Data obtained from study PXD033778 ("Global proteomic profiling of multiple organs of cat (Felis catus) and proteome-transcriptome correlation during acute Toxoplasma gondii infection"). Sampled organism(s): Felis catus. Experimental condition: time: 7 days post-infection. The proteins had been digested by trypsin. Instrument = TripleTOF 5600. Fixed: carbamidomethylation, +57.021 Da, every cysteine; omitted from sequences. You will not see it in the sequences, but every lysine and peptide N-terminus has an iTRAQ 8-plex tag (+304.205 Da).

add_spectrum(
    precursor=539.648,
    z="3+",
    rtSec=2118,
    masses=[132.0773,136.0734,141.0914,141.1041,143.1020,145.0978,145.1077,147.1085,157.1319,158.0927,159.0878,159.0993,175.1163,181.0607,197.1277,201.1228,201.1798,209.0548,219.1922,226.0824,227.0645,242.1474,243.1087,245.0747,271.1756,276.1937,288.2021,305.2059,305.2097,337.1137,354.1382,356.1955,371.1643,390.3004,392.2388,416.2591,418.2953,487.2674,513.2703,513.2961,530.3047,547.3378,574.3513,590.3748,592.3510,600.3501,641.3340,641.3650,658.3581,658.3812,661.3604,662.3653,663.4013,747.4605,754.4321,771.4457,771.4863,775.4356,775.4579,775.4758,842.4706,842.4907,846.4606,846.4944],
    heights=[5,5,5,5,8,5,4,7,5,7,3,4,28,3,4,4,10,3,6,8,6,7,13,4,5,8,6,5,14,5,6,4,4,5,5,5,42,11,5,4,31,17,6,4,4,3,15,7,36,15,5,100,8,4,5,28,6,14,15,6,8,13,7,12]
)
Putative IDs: {"IEDLALQNQIR": 0.99}
Modifications: only the fixed ones
Formula: C63[13C]7H121N20[15N]O22
Calculated mass: 1615.9200 Da
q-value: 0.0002
From protein: ArfGAP with GTPase domain, ankyrin repeat and PH domain 3 (AGAP3, A0ABI8A2B6)
Location: 93-103
Organism: Felis catus
Observed mass: 1615.922 Da
Stretches of unproven order: none
Assignments: y1 175.1163, y2 288.2021, y3 416.2591, y4 530.3047, y5 658.3581, y6 771.4457, y7 842.4907, b1 418.2953, b2 547.3378, b3 662.3653, b4 775.4579, b5 846.4944, y1-NH3 158.0927, y2-NH3 271.1756, y4-NH3 513.2703, y5-NH3 641.3340, y6-NH3 754.4321, a1 390.3004, int(ED-H2O) 227.0645, int(LQ) 242.1474, int(QN) 243.1087, int(ED) 245.0747, int(QNQ) 371.1643, intact tag 305.2097